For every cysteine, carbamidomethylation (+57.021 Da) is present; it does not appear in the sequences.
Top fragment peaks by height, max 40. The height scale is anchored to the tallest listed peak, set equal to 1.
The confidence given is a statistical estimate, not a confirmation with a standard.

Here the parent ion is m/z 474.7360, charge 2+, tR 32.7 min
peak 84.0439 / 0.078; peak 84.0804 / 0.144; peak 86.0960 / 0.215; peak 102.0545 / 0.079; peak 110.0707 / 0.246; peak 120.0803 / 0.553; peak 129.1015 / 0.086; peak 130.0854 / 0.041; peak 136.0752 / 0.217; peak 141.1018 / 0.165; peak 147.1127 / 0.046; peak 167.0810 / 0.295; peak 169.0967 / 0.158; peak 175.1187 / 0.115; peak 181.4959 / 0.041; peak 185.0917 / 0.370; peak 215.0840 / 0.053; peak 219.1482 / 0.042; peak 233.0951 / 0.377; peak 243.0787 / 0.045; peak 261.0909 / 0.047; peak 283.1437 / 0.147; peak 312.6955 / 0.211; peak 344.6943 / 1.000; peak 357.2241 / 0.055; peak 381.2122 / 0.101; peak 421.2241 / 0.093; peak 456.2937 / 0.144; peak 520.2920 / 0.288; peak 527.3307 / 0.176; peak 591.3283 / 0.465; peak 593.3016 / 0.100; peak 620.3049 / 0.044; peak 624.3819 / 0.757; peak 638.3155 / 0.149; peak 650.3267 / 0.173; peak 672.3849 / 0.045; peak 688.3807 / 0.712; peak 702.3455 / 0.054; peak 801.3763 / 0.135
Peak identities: 175.12 (y1), 421.22 (y3), 520.29 (y4), 591.33 (y5), 688.38 (y6), 344.69 (y6^2), 261.09 (b2), 357.22 (y3-64), 456.29 (y4-64), 527.33 (y5-64), 624.38 (y6-64), 312.70 (y6-64^2), 243.08 (b2-18), 102.05 (a1), 233.10 (a2), 84.04 (immonium E-18)
Best candidate: EMPAVM[Oxidation]VR, 0.99
Mods: oxidation on M6 | Formula: C39H69N11O12S2 | Theoretical neutral mass: 947.4569 Da | Precursor mass error: +0.6 ppm | Cleavages seen: 5 of 7 | From protein: Alveolin domain containing intermediate filament IMC6 (IMC6, S8F8Q1) | Organism: Toxoplasma gondii | Observed mass: 947.457 Da | Order not fixed by the main ion series: E1-M2, M6-V7

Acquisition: The analysed material came from Toxoplasma gondii ME49. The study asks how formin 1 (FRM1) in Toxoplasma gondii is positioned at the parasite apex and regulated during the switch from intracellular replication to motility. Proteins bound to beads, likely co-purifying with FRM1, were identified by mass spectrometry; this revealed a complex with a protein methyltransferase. Recorded for this sample: strain: ME49; extract: in-gel tryptic digest. The proteins underwent trypsin digestion. What were the spectra measured on? Orbitrap Eclipse.